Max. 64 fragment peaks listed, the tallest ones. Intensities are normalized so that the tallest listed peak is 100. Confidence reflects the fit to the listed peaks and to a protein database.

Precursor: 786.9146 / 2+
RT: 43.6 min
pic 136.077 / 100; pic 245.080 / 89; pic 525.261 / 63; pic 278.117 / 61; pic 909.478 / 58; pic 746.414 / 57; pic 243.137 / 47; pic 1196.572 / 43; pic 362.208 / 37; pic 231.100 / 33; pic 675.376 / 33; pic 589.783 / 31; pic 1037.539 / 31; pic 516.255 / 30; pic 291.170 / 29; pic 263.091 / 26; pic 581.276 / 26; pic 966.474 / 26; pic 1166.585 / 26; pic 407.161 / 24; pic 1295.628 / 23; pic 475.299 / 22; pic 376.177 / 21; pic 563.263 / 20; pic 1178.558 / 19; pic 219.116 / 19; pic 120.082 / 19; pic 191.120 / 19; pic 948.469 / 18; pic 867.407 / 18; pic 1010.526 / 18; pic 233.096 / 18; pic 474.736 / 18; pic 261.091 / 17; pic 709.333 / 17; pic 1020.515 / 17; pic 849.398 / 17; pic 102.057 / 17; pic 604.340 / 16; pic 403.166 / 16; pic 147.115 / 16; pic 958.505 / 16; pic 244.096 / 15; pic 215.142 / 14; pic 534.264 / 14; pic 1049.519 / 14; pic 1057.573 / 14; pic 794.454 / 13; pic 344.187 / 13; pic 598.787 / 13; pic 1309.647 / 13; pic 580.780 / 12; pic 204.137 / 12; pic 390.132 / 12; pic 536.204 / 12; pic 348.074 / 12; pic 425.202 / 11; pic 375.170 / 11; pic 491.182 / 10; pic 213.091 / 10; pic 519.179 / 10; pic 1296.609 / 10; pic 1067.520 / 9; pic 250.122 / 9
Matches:
#1 (pyro)-QGAYIVGVRPGDETK (prob. 90%)
Calculated monoisotopic mass: 1571.7944 Da | Error: +12.9 ppm | Share of listed intensity explained: 14% | Bonds covered: 4 of 14 | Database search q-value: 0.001 | Order not shown by the fragments: Q1-Y4, G7-T14
Annotation:
mz,ion
102.057,immonium E
136.077,immonium Y
147.115,y1
375.170,a4
403.166,b4
516.255,b5
958.505,y9
1057.573,y10
Probably mixed in: YNEEQYAAEIASGK (2+), giving y2 204.137, b2 278.117, y3 291.170, y4 362.208, b3 407.161, b4 536.204, y6 604.340, y7 675.376, y8 746.414, y9 909.478, y10 1037.539, y11 1166.585, y12 1295.628

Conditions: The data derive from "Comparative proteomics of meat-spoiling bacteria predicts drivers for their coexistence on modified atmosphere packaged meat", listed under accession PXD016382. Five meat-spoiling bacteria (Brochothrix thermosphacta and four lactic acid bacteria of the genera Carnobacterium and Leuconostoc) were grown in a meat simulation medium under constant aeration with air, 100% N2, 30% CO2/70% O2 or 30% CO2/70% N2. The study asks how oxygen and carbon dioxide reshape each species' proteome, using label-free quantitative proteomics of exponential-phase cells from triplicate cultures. Recorded for this sample: material: bacterial cells; medium: meat simulation medium; time: exponential growth phase. The digestion used trypsin. Instrument used: Q Exactive HF-X. Fragmentation used: HCD.